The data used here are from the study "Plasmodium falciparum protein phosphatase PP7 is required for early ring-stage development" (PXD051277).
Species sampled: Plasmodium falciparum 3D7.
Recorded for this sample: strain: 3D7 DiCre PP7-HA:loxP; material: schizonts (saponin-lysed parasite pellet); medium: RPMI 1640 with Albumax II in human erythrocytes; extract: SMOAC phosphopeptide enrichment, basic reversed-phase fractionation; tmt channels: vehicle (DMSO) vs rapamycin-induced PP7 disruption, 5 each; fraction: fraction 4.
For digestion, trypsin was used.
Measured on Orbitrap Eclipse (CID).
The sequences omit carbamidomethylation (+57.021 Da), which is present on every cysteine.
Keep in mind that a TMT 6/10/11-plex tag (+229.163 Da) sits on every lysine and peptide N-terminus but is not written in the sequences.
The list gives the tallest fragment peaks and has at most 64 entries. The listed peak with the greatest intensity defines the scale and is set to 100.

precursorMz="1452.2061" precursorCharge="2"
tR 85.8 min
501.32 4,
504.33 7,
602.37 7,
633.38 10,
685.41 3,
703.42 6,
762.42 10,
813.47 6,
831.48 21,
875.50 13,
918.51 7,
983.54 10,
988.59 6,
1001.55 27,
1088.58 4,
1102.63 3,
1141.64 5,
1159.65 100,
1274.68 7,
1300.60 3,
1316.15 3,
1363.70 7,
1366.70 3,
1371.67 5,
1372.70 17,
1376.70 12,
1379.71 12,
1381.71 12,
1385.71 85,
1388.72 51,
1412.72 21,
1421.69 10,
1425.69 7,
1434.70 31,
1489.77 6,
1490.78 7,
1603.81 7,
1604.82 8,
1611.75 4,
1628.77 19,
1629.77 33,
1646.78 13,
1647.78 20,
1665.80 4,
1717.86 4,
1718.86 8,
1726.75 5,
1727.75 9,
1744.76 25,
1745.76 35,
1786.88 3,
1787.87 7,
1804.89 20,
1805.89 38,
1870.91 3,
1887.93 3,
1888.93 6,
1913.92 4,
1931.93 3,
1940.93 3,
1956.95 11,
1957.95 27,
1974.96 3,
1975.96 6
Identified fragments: 504.33 = y2, 633.38 = y3, 762.42 = y4, 875.50 = y5, 988.59 = y6, 1102.63 = y7, 1159.65 = y8, 1274.68 = y9, 1388.72 = y10, 1489.77 = y11, 1603.81 = y12, 1717.86 = y13, 1804.89 = y14, 501.32 = b3, 602.37 = b4, 703.42 = b5, 831.48 = b6, 918.51 = b7, 1300.60 = b10, 1744.76 = b14, 1141.64 = y8-18, 1786.88 = y14-18, 1787.87 = y14-17, 1887.93 = y15-98, 1974.96 = y16-98, 685.41 = b5-18, 813.47 = b6-18, 1001.55 = b8-98, 1088.58 = b9-98, 1646.78 = b14-98, 1726.75 = b14-18, 1727.75 = b14-17, 1490.78 = y11 13C, 1604.82 = y12 13C, 1647.78 = b14-98 13C, 1718.86 = y13 13C, 1745.76 = b14 13C, 1805.89 = y14 13C, 1888.93 = y15-98 13C, 1975.96 = y16-98 13C
Possible sequences:
1) ASLTTQST[Phospho]SNNTNDGNILEEQK (0.75)
2) ASLTTQSTS[Phospho]NNTNDGNILEEQK (0.20)
3) ASLTTQS[Phospho]TSNNTNDGNILEEQK (0.05)
The fragments leave the site open.